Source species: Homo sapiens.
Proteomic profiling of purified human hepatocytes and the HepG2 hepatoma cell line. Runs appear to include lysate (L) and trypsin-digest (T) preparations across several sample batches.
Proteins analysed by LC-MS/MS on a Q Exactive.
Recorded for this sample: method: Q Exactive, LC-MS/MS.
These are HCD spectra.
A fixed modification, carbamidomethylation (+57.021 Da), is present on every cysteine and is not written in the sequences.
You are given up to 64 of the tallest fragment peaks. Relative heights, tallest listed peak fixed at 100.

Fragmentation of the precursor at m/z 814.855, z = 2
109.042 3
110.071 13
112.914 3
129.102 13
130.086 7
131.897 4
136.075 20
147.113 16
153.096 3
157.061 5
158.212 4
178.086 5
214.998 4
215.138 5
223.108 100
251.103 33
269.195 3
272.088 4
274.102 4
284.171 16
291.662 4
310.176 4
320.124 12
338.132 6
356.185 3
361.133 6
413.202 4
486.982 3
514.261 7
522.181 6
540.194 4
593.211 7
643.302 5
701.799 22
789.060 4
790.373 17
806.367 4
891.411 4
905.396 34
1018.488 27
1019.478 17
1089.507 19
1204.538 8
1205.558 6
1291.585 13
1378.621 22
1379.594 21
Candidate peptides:
1. SYSSDALDFETEHK [99%]
Chemical formula: C70H101N17O28 | Monoisotopic mass: 1627.7002 Da | Explained intensity: 75% | Bonds covered: 11 of 13 | Protein match: SUN domain-containing protein 1 (SUN1, O94901) | Taxon: Homo sapiens | Precursor neutral mass: 1627.695 Da | Order not fixed by the main ion series: S1-Y2, T11-E12
Peak identities:
110.071 Imm-H
129.102 y1-H2O
130.086 y1-NH3
136.075 Imm-Y
147.113 y1
223.108 a2
251.103 b2
274.102 SDA internal
284.171 y2
320.124 b3-H2O
338.132 b3
361.133 SSDA internal
514.261 y4
522.181 b5-H2O
540.194 b5
593.211 b6-H2O
643.302 y5
790.373 y6
905.396 y7
1018.488 y8
1089.507 y9
1204.538 y10
1291.585 y11
1378.621 y12